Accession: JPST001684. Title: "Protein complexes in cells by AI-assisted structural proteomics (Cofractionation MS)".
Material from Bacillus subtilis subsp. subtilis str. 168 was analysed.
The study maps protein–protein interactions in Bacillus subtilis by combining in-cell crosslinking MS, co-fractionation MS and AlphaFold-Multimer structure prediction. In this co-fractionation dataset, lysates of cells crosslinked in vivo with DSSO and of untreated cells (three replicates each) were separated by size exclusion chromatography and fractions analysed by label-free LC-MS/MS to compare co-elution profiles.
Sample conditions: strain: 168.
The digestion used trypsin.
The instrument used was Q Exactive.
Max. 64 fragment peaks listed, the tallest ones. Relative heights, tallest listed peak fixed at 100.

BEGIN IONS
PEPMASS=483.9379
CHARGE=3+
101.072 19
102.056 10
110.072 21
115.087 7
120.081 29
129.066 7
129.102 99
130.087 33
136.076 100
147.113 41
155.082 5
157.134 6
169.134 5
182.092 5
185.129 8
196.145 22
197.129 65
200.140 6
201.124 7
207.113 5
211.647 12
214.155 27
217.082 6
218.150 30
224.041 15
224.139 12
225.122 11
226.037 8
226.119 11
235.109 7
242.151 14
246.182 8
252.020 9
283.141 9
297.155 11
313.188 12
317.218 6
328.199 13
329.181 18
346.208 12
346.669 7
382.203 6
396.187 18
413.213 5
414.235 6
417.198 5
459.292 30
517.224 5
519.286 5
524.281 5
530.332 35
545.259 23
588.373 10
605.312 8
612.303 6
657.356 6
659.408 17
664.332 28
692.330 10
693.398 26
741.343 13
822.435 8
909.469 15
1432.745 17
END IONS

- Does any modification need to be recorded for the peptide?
  No modifications to list.

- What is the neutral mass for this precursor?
  1448.792 Da, found by subtracting 1.00728 from the m/z and multiplying the difference by 3.

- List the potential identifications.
  AAHHQFVASALAVK - confident, 99%

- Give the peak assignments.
  101.072 [immonium Q], 110.072 [immonium H], 115.087 [a2], 120.081 [immonium F], 129.102 [y1-H2O], 130.087 [y1-NH3], 147.113 [y1], 246.182 [y2], 317.218 [y3], 329.181 [internal VASA], 346.669 [b6++], 417.198 [b4], 545.259 [b5], 588.373 [y6], 659.408 [y7], 664.332 [a6], 692.330 [b6]

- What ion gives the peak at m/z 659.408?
  m/z 659.408 is due to y7, that is, the last 7 residues (ASALAVK), charge 1+.